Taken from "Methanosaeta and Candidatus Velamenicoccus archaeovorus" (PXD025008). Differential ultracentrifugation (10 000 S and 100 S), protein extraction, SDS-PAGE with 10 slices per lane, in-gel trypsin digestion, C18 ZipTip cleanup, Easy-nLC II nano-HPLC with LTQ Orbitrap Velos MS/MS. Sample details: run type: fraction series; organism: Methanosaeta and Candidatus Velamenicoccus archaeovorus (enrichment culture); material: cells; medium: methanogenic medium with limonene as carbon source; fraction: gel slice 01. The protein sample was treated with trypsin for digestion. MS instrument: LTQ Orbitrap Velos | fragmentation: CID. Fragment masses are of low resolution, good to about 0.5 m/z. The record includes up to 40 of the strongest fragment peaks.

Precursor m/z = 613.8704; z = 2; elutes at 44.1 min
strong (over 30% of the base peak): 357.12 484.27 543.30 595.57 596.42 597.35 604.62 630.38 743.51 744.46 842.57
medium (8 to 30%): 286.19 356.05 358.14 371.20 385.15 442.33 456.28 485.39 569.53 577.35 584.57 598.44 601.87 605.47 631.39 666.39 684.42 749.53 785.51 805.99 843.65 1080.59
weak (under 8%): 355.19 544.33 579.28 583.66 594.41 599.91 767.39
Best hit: IGDVVLSTPVVK
Est. probability: 99%
Could also be: none close
PTMs: none
Elemental formula: C56H99N13O17
Theoretical neutral mass: 1225.7282 Da
Share of listed intensity explained: 70%
Backbone bonds with an ion: 7 of 11
Observed mass: 1225.726 Da
Labelled peaks: 743.51 is y7; 630.38 is y6; 842.57 is y8; 484.27 is b5; 597.35 is b6; 543.30 is y5; 604.62 is precursor-H2O++; 744.46 is y7 13C; 442.33 is y4; 843.65 is y8 13C; 385.15 is b4; 286.19 is b3; 631.39 is y6 13C; 485.39 is b5 13C; 598.44 is b6 13C; 666.39 is b7-H2O; 684.42 is b7; 785.51 is b8; 1080.59 is b11; 456.28 is a5; 579.28 is b6-H2O; 544.33 is y5 13C; 767.39 is b8-H2O